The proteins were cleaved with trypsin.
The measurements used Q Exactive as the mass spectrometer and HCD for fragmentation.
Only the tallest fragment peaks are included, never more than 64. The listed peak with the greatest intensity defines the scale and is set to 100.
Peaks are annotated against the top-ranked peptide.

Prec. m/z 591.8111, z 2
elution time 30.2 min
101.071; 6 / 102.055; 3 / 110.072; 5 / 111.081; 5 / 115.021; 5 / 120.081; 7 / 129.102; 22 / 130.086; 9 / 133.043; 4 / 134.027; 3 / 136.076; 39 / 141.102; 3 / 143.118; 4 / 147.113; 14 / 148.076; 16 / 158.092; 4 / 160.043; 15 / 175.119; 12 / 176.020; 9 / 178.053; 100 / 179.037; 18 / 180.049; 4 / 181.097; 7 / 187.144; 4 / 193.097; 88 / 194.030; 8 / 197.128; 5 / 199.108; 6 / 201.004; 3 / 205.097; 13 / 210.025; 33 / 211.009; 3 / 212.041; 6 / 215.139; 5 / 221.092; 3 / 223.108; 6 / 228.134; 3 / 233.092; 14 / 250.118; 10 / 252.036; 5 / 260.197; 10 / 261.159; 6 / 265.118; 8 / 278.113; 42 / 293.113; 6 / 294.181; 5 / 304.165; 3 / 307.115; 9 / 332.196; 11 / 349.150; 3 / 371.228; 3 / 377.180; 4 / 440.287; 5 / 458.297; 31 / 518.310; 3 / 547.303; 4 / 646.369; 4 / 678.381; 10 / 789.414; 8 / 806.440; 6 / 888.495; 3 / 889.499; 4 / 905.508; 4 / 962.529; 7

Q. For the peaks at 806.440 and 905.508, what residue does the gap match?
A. The gap equals 99.068 and corresponds to valine (V), which has a residue mass of 99.068.

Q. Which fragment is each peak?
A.
y(1): 147.113
y(2): 260.197
y(4): 458.297
y(6): 678.381
y(7): 806.440
y(8): 905.508
y(9): 962.529
b(1): 221.092
b(2): 278.113
b(3): 377.180
y(1)-H2O: 129.102
y(1)-NH3: 130.086
y(4)-H2O: 440.287
y(7)-NH3: 789.414
a(1): 193.097
a(2): 250.118
internal PT-H2O: 181.097
internal TI-CO: 187.144
internal TI-H2O: 197.128
internal PT: 199.108
internal TI: 215.139
internal VQ: 228.134
internal QGY: 349.150
imm Q: 101.071
imm Y: 136.076

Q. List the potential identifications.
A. (+57.02)-YGVQGYPTIK
Confidence: 85%
Next best: something unlisted (confidence 15%)

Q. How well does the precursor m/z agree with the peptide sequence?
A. Using the theoretical m/z of 591.8113, one obtains an error of -0.4 ppm.

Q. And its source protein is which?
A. Protein disulfide-isomerase (A0A1I8HRX2), residues 96 to 105 (shared; other genes: 1).

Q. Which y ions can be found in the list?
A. y1, y2, y4, y6, y7, y8 and y9.

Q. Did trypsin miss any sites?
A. Count: 0.